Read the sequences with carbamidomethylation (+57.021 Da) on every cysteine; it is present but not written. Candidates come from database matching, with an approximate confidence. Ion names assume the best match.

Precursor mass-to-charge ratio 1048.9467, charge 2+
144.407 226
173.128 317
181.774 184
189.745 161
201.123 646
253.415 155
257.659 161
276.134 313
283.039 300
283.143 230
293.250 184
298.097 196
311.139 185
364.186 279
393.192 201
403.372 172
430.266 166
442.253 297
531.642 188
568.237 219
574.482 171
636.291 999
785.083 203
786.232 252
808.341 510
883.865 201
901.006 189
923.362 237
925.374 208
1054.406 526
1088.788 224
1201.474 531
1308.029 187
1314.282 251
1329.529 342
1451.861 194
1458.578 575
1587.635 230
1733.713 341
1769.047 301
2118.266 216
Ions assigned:
- y3 +MSR, 393.192
- y5 +GW, 636.291
- y7 +GD, 808.341
- y8 +D, 923.362
- y9 +M, 1054.406
- y10 +F, 1201.474
- y11 +Q, 1329.529
- y12 +E, 1458.578
- y14 +FQ, 1733.713
- b2 +TV, 201.123
- b3 +Y, 364.186
- a2, 173.128
- internal-FQ, 276.134
- internal-YF-CO, 283.143
- internal-YF, 311.139
- internal-YFQE, 568.237
Leading candidate: TVYFQEQFMDGDGWMSR (firm)
Formula: C93H129N23O29S2
Calculated monoisotopic mass: 2095.8768 Da
Precursor error: +1.0 ppm
Measured neutral mass: 2095.879 Da
Termini: one end was not made by the enzyme
Order taken from the database: T1-V2, F4-Q5, G11-D12, G13-W14, M15-R17

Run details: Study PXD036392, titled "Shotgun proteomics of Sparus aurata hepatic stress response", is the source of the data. Organism: Sparus aurata. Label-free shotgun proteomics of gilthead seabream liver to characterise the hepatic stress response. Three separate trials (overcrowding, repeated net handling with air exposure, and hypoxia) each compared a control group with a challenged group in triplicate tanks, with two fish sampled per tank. The peptides come from proteins digested with trypsin. Run on Q Exactive.